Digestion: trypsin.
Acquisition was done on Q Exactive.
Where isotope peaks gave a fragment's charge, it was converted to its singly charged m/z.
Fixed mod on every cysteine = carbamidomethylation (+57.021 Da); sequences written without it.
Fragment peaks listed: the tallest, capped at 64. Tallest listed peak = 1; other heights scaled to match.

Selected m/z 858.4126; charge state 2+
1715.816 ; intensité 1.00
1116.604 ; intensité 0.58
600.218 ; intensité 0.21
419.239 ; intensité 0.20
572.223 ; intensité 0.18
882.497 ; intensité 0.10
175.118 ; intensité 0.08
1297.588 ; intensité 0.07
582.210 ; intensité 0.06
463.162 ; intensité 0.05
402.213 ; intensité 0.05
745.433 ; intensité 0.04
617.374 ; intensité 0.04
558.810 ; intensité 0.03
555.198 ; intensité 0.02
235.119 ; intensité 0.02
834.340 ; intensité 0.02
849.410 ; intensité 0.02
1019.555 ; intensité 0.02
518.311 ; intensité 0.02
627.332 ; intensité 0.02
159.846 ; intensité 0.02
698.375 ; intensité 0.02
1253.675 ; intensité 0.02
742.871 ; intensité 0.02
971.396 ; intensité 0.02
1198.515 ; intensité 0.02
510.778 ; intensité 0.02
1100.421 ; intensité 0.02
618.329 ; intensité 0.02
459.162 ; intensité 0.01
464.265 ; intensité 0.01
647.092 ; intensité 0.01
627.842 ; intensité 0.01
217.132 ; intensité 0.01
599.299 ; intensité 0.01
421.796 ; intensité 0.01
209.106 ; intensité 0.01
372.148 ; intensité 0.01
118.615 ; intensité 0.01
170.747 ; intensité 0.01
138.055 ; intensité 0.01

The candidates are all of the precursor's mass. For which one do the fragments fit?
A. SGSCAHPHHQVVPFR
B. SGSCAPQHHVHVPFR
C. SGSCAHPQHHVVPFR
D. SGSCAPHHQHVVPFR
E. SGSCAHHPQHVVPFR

Candidate A.

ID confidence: secure, 99%
Annotated peaks: 175.118 (y1), 209.106 (int AH), 235.119 (int HP), 402.213 (y3-17), 419.239 (y3), 463.162 (b5), 464.265 (int HQVV), 518.311 (y4), 558.810 (y9^2), 572.223 (a6), 582.210 (b6-18), 600.218 (b6), 617.374 (y5), 627.332 (y10^2), 698.375 (int PHHQVV), 742.871 (y12^2), 745.433 (y6), 834.340 (b8), 849.410 (precursor-18^2), 882.497 (y7), 971.396 (b9), 1019.555 (y8), 1116.604 (y9), 1198.515 (b11), 1253.675 (y10), 1297.588 (b12), 1715.816 (precursor)